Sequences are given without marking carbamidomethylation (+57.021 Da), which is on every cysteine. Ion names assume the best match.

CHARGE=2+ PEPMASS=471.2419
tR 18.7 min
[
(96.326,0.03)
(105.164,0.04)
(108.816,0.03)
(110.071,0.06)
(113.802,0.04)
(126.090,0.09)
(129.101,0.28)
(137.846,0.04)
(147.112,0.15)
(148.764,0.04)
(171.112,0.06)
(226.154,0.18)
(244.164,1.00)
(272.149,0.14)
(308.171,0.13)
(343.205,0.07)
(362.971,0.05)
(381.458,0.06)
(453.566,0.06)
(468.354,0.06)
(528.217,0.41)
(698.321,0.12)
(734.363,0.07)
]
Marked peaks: y1 +K (147.112), y2 +P (244.164), b1 +(ac)-K (171.112), b2 +H (308.171), b6 (698.321), y1-H2O (129.101), y2-H2O (226.154), H immonium (110.071)
Assignment: (ac)-KHGAFDPK
Confidence: 0.75
Other contenders: K(ac)HGAFDPK, probability 0.10; something else, probability 0.15
Too few site-determining ions to place the modification firmly.
Protein match: Isocitrate dehydrogenase [NADP] (Fjoh_2181, A5FHV4)

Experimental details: The biological material was derived from Flavobacterium johnsoniae UW101. Sample details: strain: UW101; material: soluble fraction; extract: SDS-PAGE gel bands, trypsin digest. Protease used: trypsin. The instrument in this experiment was Orbitrap Fusion Lumos.